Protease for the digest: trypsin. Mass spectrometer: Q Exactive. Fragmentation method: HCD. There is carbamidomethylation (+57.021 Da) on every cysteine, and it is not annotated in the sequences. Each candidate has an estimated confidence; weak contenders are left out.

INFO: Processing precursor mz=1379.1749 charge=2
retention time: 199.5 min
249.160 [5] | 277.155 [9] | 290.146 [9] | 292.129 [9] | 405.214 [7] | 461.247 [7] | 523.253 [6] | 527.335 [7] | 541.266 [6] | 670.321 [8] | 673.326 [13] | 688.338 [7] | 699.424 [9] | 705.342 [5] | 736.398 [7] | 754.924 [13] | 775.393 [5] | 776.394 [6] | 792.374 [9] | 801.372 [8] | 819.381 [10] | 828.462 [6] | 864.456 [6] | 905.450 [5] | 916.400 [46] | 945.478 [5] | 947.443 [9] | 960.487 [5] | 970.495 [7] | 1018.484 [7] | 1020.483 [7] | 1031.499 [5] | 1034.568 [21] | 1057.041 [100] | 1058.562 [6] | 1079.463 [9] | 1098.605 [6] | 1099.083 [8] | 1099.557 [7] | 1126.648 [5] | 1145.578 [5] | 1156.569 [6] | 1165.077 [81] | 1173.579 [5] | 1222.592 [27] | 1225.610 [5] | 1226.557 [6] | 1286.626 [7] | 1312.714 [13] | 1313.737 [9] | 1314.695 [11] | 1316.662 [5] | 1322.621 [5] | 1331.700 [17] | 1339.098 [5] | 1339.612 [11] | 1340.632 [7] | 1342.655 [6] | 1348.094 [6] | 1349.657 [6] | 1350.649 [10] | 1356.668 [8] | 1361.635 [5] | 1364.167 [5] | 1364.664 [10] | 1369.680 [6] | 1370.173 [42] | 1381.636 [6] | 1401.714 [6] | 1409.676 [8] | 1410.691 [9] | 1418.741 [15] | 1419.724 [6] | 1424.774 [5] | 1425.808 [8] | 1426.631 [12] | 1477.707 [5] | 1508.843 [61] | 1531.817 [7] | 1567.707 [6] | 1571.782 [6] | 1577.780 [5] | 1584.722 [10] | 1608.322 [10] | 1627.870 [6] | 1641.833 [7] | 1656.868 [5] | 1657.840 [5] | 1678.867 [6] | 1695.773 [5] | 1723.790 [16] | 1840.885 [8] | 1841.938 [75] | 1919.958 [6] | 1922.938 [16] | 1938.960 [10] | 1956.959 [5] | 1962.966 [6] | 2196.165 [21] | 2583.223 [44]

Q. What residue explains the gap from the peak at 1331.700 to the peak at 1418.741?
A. The spacing comes out at 87.041. That corresponds to serine (S), residue mass 87.032.

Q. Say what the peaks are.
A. 1057.041: y18^2; 1165.077: y20^2; 1841.938: y16; 916.400: b8; 2583.223: b23; 1370.173: precursor-H2O^2; 1222.592: y21^2; 1034.568: y9; 1331.700: y12; 1723.790: b15; 1418.741: y13; 1426.631: b12; 1339.612: b11; 1938.960: y17-H2O; 947.443: b17^2; 1079.463: b9; 292.129: internal QY; 290.146: y2; 801.372: b7; 1531.817: y14; 736.398: y6; 1401.714: y13-NH3; 1678.867: y15; 864.456: y7; 1156.569: y20-NH3^2; 1145.578: y10-H2O; 1695.773: a15; 1322.621: y23^2; 1956.959: y17; 1225.610: b22-H2O^2

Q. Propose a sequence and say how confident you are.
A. IAEDTDRDYFLSPAEAVQYGLIDR
Conf.: confident

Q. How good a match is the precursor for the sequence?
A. From the calculated m/z, 1379.1719, an error of +2.1 ppm follows.

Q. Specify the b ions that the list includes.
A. b7, b8, b9, b11, b12, b15, b17 and b23.

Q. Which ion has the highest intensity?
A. mz=1057.041; ion=y18^2; description=the last 18 residues (RDYFLSPAEAVQYGLIDR), charge 2+